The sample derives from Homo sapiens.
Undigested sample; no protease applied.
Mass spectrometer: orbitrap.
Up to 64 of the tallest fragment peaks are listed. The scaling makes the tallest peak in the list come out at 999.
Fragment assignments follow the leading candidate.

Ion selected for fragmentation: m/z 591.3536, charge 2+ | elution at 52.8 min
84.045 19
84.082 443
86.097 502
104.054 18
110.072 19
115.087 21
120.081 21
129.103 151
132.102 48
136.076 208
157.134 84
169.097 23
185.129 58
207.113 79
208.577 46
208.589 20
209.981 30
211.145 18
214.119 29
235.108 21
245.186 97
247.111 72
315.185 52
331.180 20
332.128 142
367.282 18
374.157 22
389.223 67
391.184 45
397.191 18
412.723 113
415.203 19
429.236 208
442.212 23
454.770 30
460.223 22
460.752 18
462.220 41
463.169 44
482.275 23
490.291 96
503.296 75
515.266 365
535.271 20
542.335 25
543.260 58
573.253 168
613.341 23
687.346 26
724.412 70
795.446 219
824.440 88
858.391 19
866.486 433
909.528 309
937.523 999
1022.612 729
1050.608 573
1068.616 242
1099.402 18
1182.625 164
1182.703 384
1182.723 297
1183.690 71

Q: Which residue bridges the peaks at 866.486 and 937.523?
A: For a gap of 71.037, the match is alanine (A), with residue mass 71.037.

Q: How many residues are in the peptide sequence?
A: Peptide length = 11 residues.

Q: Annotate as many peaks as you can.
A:
132.102: y1 +L
245.186: y2 +L
1068.616: y10
211.145: b2 +IP
482.275: b4 +RD
724.412: b6 +NK
795.446: b7 +A
866.486: b8 +A
937.523: b9 +A
1050.608: b10 +L
389.223: b7-18^2
460.752: b9-17^2
909.528: a9
1022.612: a10
214.119: int AAA
84.082: imm. K-17
86.097: imm. L/I

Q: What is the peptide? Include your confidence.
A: IPRDNKAAALL (very strong, 99%)

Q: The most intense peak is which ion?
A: Peak m/z 937.523 -> b9: the first 9 residues (IPRDNKAAA), charge 1+.

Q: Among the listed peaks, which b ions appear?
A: b2, b4, b6, b7, b8, b9 and b10.

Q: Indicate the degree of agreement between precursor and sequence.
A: The m/z should be 591.3537 in theory, so the error is -0.1 ppm.

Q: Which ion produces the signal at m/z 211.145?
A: The signal at m/z 211.145 is annotated b2: the first 2 residues (IP), charge 1+.